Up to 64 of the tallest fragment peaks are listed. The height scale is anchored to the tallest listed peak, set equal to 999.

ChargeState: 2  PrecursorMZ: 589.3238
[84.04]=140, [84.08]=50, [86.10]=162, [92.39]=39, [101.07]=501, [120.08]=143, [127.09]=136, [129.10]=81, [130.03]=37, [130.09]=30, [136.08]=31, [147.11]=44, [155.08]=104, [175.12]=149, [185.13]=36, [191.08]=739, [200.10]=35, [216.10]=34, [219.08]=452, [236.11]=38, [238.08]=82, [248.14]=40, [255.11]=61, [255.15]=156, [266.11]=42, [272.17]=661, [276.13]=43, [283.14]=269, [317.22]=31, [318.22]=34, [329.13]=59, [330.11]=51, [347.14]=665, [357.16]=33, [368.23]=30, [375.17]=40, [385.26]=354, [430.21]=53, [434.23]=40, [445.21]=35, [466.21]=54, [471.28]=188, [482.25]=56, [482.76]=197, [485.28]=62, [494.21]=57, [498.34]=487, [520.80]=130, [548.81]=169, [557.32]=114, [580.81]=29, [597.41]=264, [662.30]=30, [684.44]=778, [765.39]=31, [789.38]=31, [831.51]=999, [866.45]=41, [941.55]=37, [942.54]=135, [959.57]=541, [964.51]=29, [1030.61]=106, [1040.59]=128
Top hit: M(ox)AQFSVLLPR, 99%
PTMs: oxidation on M1 | Chemical formula: C53H88N14O14S | Precursor error: +0.5 ppm | Share of listed intensity explained: 83% | Bonds covered: 9 of 9 | Order taken from the database: none
Interpreted peaks:
[84.04]=140 = immonium Q-NH3, [84.08]=50 = ?, [86.10]=162 = immonium L/I, [92.39]=39 = ?, [101.07]=501 = immonium Q, [120.08]=143 = immonium F, [127.09]=136 = ?, [129.10]=81 = ?, [130.03]=37 = ?, [130.09]=30 = ?, [136.08]=31 = ?, [147.11]=44 = ?, [155.08]=104 = b2-CH4SO, [175.12]=149 = y1, [185.13]=36 = ?, [191.08]=739 = a2, [200.10]=35 = int AQ, [216.10]=34 = ?, [219.08]=452 = b2, [236.11]=38 = ?, [238.08]=82 = ?, [248.14]=40 = int QF-CO, [255.11]=61 = ?, [255.15]=156 = y2-NH3, [266.11]=42 = ?, [272.17]=661 = y2, [276.13]=43 = int QF, [283.14]=269 = b3-CH4SO, [317.22]=31 = ?, [318.22]=34 = ?, [329.13]=59 = b3-H2O, [330.11]=51 = b3-NH3, [347.14]=665 = b3, [357.16]=33 = ?, [368.23]=30 = y3-NH3, [375.17]=40 = ?, [385.26]=354 = y3, [430.21]=53 = b4-CH4SO, [434.23]=40 = ?, [445.21]=35 = ?, [466.21]=54 = a4, [471.28]=188 = y8-H2O^2, [482.25]=56 = ?, [482.76]=197 = ?, [485.28]=62 = ?, [494.21]=57 = b4, [498.34]=487 = y4, [520.80]=130 = ?, [548.81]=169 = ?, [557.32]=114 = precursor-CH4SO^2, [580.81]=29 = precursor-NH3^2, [597.41]=264 = y5, [662.30]=30 = b6-H2O, [684.44]=778 = y6, [765.39]=31 = ?, [789.38]=31 = ?, [831.51]=999 = y7, [866.45]=41 = ?, [941.55]=37 = y8-H2O, [942.54]=135 = y8-NH3, [959.57]=541 = y8, [964.51]=29 = ?, [1030.61]=106 = y9, [1040.59]=128 = ?

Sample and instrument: Organism(s): Bos taurus. Experimental condition: strain: German Holstein; material: kidney cortex and medulla; medium: total mixed ration, 15% crude protein. Proteolysis was carried out with trypsin. Mass spectrometer: Q Exactive HF.